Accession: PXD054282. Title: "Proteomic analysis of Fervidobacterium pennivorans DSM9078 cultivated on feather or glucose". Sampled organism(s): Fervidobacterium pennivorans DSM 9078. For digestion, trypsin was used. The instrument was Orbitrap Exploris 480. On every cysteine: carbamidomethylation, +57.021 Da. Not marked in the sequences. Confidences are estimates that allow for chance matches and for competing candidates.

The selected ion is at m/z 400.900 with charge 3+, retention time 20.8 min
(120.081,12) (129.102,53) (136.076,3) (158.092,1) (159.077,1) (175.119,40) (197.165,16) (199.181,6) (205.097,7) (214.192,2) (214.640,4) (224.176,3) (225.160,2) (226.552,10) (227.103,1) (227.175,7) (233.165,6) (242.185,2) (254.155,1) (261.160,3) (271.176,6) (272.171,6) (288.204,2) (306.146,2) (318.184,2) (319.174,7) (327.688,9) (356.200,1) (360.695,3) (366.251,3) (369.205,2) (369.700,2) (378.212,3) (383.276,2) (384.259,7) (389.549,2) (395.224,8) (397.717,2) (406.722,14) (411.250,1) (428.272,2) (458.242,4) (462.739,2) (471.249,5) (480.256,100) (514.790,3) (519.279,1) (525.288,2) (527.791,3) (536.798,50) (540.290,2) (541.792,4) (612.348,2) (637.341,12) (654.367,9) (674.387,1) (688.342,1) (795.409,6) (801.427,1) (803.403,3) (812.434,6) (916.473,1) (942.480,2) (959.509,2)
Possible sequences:
  KIFGTPERPR [confident]
Modified residues: none | Theoretical neutral mass: 1199.6775 Da | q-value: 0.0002 | Protein: Large ribosomal subunit protein uL18 (rplR, H9UD81) | Species: Fervidobacterium pennivorans | Neutral mass: 1199.678 Da | Stretches of unproven order: P6-E7
Peak labels: y8++ (480.256), y9++ (536.798), y1 (175.119), y7++ (406.722), Imm-F (120.081), y5-NH3 (637.341), y5++ (327.688), y5 (654.367), precursor-NH3+++ (395.224), y5-NH3++ (319.174), int FG (205.097), int IF-CO (233.165), y2 (272.171), y7-NH3 (795.409), y7 (812.434), y8-H2O++ (471.249), y3++ (214.640), y9-H2O++ (527.791), int IF (261.160), y6++ (378.212), b2-H2O (224.176), b2-NH3 (225.160), y3 (428.272), y7-H2O++ (397.717), a2 (214.192), int FGT (306.146), y8-NH3 (942.480), y8 (959.509), b2 (242.185), int IFG (318.184), y6-H2O++ (369.205), y6-NH3++ (369.700), y4-NH3 (540.290), y3-NH3 (411.250), int PE (227.103), y1-NH3 (158.092), int GT (159.077)